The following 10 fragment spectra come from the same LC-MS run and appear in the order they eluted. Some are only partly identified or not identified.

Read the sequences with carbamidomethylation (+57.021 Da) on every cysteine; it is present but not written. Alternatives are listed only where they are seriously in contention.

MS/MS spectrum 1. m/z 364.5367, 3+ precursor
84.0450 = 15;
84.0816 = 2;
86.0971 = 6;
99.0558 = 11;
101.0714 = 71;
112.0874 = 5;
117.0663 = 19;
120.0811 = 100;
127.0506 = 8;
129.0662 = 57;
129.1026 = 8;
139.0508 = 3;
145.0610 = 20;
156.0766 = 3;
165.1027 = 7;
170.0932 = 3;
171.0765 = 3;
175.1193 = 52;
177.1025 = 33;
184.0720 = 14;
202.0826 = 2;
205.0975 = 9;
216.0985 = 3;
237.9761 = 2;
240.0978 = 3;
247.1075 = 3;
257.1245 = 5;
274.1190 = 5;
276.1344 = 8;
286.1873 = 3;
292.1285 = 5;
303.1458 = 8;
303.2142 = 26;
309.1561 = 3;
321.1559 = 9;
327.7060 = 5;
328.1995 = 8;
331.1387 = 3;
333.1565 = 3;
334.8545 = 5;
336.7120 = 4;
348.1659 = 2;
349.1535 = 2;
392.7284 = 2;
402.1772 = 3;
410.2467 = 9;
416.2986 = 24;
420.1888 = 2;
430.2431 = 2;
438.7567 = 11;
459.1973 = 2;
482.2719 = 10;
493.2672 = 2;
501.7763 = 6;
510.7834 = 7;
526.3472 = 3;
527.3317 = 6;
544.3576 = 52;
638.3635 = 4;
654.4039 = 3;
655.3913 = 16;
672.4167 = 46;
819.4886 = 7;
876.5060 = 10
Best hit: AGSGFQQLKR (confidence 99%)
Fragment assignments: 120.08 -> imm. F; 101.07 -> a2; 129.07 -> b2; 175.12 -> y1; 544.36 -> y4; 672.42 -> y5; 177.10 -> internal GF-CO; 303.21 -> y2; 416.30 -> y3; 145.06 -> internal GS; 117.07 -> internal GS-CO; 655.39 -> y5-NH3; 84.05 -> imm. Q-NH3; 184.07 -> internal GSG-H2O; 438.76 -> y7²⁺; 482.27 -> y8²⁺; 876.51 -> y7; 410.25 -> y6²⁺; 205.10 -> internal GF; 276.13 -> internal FQ; 127.05 -> internal GS-H2O; 328.20 -> y5-NH3²⁺; 819.49 -> y6; 510.78 -> y9²⁺; 527.33 -> y4-NH3; 86.10 -> imm. L/I; 501.78 -> y9-H2O²⁺; 274.12 -> internal SGF-H2O; 257.12 -> internal QQ; 292.13 -> internal SGF; 112.09 -> imm. R-NH3; 336.71 -> y5²⁺; 333.16 -> internal GFQ; 216.10 -> b3; 526.35 -> y4-H2O; 286.19 -> y2-NH3; 402.18 -> b5-H2O; 430.24 -> y7-NH3²⁺; 84.08 -> imm. K-NH3; 202.08 -> internal GSG; 420.19 -> b5; 349.15 -> internal GSGF

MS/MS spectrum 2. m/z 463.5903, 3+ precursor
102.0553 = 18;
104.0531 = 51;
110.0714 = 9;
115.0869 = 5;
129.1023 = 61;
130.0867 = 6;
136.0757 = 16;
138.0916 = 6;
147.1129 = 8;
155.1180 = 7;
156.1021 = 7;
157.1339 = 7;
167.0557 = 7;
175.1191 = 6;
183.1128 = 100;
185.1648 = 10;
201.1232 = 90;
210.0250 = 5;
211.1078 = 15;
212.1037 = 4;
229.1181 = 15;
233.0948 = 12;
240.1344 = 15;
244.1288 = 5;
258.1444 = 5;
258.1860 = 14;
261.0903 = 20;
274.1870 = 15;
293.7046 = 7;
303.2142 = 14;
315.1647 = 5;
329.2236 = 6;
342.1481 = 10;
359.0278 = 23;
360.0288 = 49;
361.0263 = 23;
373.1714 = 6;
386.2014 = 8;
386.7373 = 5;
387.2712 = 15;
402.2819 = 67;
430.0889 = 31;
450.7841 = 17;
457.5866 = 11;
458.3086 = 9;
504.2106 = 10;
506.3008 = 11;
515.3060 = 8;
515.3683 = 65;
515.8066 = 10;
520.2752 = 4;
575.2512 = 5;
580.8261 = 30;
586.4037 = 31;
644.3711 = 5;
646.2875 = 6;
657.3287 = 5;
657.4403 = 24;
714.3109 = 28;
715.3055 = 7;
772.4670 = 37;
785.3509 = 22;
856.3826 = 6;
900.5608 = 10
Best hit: EVMEKDAALVRK (confidence 99%)
Fragment assignments: 201.12 -> a2; 402.28 -> y3; 515.37 -> y4; 129.10 -> y1-H2O; 104.05 -> imm. M; 772.47 -> y7; 586.40 -> y5; 580.83 -> y10²⁺; 714.31 -> b6-H2O; 657.44 -> y6; 785.35 -> b7-H2O; 261.09 -> internal ME; 102.06 -> a1; 450.78 -> y8²⁺; 211.11 -> b2-H2O; 240.13 -> internal EK-H2O; 229.12 -> b2; 303.21 -> y2; 258.19 -> y4²⁺; 233.09 -> internal ME-CO; 506.30 -> y9-H2O²⁺; 457.59 -> parent-H2O³⁺; 900.56 -> y8; 342.15 -> b3-H2O; 515.81 -> y9²⁺ 13C; 504.21 -> internal MEKD; 147.11 -> y1; 515.31 -> y9²⁺; 386.20 -> internal KDAA; 293.70 -> y5²⁺; 130.09 -> y1-NH3; 856.38 -> b8-H2O; 329.22 -> y6²⁺; 373.17 -> internal EKD; 386.74 -> y7²⁺; 315.16 -> internal KDA; 244.13 -> internal KD; 258.14 -> internal EK

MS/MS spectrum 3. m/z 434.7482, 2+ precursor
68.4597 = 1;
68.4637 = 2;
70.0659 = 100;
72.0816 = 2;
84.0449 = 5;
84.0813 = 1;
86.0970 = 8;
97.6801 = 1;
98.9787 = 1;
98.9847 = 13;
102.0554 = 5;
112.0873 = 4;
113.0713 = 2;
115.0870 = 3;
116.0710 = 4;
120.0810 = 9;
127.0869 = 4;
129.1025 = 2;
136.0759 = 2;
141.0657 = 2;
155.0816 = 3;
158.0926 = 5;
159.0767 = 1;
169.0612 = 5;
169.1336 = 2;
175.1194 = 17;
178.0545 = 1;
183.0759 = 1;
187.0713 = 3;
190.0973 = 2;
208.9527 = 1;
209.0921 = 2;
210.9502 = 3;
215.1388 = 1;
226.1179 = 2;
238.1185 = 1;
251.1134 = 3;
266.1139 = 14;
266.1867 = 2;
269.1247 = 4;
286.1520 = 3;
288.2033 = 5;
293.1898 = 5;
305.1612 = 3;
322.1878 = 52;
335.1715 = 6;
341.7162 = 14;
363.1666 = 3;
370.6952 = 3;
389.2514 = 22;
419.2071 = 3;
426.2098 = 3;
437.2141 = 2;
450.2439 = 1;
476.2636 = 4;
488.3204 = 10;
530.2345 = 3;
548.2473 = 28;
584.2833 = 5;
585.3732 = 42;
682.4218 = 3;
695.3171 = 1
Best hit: EGPPVTLR (confidence 99%)
Fragment assignments: 70.07 -> imm. P; 585.37 -> y5; 389.25 -> y3; 175.12 -> y1; 266.11 -> b3-H2O; 341.72 -> y6²⁺; 488.32 -> y4; 86.10 -> imm. L/I; 84.04 -> imm. E-H2O; 169.06 -> b2-H2O; 293.19 -> y5²⁺; 158.09 -> y1-NH3; 288.20 -> y2; 102.06 -> a1; 112.09 -> imm. R-NH3; 127.09 -> internal GP-CO; 363.17 -> b4-H2O; 187.07 -> b2; 155.08 -> internal GP; 682.42 -> y6; 72.08 -> imm. V; 159.08 -> a2; 215.14 -> internal TL

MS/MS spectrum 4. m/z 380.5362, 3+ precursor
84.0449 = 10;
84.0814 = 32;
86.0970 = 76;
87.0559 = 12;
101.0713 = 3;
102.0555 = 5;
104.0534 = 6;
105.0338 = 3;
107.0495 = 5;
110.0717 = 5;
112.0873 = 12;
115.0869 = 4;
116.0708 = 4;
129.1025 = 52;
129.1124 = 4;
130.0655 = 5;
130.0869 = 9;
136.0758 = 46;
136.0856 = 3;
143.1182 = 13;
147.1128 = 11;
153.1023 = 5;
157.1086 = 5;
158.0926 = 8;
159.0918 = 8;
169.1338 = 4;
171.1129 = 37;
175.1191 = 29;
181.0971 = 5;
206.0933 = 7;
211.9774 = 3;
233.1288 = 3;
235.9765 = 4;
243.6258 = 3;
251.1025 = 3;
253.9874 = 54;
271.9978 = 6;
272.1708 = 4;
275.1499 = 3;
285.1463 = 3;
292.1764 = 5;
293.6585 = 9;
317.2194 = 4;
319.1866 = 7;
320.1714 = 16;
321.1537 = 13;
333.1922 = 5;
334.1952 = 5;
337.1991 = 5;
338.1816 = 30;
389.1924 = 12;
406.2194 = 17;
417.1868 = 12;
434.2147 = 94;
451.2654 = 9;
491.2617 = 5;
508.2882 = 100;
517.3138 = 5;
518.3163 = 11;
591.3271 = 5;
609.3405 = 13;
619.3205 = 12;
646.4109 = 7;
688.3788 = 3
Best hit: RYNPTGLYR (confidence 99%)
Fragment assignments: 508.29 -> y4; 434.21 -> b3; 86.10 -> imm. L/I; 136.08 -> imm. Y; 171.11 -> internal GL; 338.18 -> y2; 175.12 -> y1; 406.22 -> a3; 320.17 -> b2; 609.34 -> y5; 143.12 -> internal GL-CO; 321.15 -> y2-NH3; 87.06 -> imm. N; 112.09 -> imm. R-NH3; 417.19 -> b3-NH3; 451.27 -> y3; 158.09 -> y1-NH3; 591.33 -> y5-H2O; 292.18 -> a2; 157.11 -> y1-H2O; 491.26 -> y4-NH3; 129.11 -> a1; 688.38 -> y6-H2O

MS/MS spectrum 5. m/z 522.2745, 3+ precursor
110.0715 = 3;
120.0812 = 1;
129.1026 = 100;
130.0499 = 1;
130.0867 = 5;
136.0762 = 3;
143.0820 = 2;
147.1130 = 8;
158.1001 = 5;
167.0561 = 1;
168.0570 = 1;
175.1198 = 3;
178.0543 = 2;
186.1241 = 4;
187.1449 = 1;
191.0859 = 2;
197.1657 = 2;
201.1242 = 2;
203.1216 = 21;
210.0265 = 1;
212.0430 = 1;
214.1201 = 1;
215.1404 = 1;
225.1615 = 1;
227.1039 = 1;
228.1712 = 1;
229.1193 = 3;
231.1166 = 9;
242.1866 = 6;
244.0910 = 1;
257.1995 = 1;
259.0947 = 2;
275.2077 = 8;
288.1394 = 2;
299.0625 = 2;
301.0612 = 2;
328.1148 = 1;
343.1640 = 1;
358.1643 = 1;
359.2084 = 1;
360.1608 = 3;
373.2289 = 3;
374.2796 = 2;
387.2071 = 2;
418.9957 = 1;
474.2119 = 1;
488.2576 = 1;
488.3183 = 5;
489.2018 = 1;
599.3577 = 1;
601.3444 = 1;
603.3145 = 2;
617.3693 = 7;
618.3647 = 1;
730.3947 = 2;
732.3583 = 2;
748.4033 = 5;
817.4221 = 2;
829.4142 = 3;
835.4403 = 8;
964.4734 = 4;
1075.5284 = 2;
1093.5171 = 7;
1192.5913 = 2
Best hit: LKMVEESMENVKK (confidence 99%)
Fragment assignments: 129.10 -> y1-H2O; 147.11 -> y1; 275.21 -> y2; 835.44 -> y7; 617.37 -> y5; 1093.52 -> y9; 242.19 -> b2; 130.09 -> y1-NH3; 488.32 -> y4; 748.40 -> y6; 964.47 -> y8; 360.16 -> internal MVE; 373.23 -> b3; 1192.59 -> y10; 374.28 -> y3; 730.39 -> b6; 817.42 -> b7; 1075.53 -> y9-H2O; 601.34 -> b5; 343.16 -> internal ENV; 225.16 -> b2-NH3; 488.26 -> internal KMVE; 599.36 -> y5-H2O; 489.20 -> internal MVEE; 257.20 -> y2-H2O; 358.16 -> internal VEE

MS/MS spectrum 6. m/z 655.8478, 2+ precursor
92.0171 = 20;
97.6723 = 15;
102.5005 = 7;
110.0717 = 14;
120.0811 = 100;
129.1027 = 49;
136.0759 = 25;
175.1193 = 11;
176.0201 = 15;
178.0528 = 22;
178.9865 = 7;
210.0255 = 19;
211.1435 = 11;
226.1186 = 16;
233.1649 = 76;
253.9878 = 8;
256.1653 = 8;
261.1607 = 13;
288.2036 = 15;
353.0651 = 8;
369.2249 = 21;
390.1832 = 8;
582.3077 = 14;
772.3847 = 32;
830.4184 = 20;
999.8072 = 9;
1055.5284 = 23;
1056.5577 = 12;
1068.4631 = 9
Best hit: GVVPQSTAAMPPR (confidence 90%)
Fragment assignments: 129.10 -> a2; 1055.53 -> y10; 369.22 -> y3; 830.42 -> y8; 175.12 -> y1; 256.17 -> b3

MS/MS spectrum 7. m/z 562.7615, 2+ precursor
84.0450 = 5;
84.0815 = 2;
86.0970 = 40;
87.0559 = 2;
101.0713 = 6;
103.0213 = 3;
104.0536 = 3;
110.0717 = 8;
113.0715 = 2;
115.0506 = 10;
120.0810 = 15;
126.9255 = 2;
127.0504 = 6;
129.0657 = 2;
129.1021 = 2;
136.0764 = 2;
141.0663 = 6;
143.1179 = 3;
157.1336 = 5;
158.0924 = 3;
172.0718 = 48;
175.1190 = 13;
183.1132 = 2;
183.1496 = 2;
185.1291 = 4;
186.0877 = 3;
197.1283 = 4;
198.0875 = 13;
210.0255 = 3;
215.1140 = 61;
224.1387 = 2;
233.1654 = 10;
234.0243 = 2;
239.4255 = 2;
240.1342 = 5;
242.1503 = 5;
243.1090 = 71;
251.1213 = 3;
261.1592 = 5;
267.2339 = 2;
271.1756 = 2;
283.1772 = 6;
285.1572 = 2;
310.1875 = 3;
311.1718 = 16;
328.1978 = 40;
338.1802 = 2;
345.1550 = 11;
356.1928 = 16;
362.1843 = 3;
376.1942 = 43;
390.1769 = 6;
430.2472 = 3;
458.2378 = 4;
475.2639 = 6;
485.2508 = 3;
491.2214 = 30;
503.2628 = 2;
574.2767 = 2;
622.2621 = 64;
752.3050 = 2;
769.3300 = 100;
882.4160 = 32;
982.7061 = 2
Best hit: GGGALFMDGGSR (confidence 99%)
Fragment assignments: 769.33 -> y7; 243.11 -> b4; 622.26 -> y6; 215.11 -> a4; 172.07 -> b3; 376.19 -> y4; 328.20 -> a5; 86.10 -> imm. L/I; 882.42 -> y8; 491.22 -> y5; 356.19 -> b5; 120.08 -> imm. F; 175.12 -> y1; 115.05 -> b2; 233.17 -> internal LF-CO; 101.07 -> internal GA-CO; 475.26 -> a6; 242.15 -> internal GAL; 261.16 -> internal LF; 157.13 -> internal AL-CO; 185.13 -> internal AL; 186.09 -> internal GGA; 104.05 -> imm. M; 485.25 -> b6-H2O; 158.09 -> y1-NH3; 752.31 -> y7-NH3; 503.26 -> b6; 129.07 -> internal GA; 87.06 -> a2; 338.18 -> b5-H2O

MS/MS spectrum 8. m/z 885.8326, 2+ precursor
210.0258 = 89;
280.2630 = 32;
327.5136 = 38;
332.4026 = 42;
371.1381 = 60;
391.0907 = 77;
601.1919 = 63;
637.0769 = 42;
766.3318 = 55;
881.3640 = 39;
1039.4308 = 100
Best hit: [-17.0265]-QVCDDMSADGATCAMR (confidence 90%)
Fragment assignments: 1039.43 -> y10; 391.09 -> internal CDD; 601.19 -> b5; 371.14 -> b3; 766.33 -> y7; 881.36 -> y8

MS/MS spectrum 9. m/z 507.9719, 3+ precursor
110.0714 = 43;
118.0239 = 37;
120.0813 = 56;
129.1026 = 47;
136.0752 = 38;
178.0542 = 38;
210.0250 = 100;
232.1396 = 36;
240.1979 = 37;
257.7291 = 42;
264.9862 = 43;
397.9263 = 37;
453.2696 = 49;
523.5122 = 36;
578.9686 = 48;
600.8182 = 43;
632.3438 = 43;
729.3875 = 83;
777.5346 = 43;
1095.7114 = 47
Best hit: KVPLIEIPSIQER (confidence 60%)
Fragment assignments: 729.39 -> y6; 632.34 -> y5

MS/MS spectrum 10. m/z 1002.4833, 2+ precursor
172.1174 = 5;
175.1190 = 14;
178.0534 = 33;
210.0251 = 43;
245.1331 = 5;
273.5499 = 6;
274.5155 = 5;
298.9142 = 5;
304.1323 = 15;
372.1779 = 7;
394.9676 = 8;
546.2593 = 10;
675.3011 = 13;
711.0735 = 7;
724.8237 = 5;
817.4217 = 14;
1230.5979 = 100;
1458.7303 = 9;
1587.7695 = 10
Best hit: TAMLEEVPANMPVTMVDR (confidence 90%)
Fragment assignments: 1230.60 -> y11; 304.13 -> b3; 175.12 -> y1; 817.42 -> y7; 675.30 -> b6; 546.26 -> b5; 372.18 -> internal LEE; 245.13 -> internal ML

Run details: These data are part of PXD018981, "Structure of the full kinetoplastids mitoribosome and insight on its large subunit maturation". Species listed for the study: Leishmania tarentolae and Trypanosoma cruzi cruzi. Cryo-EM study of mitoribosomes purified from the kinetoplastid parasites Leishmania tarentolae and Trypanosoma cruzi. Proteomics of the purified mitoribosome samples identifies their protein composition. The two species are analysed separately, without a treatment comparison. Digestion of the proteins employed trypsin. Mass spectrometer: Q Exactive.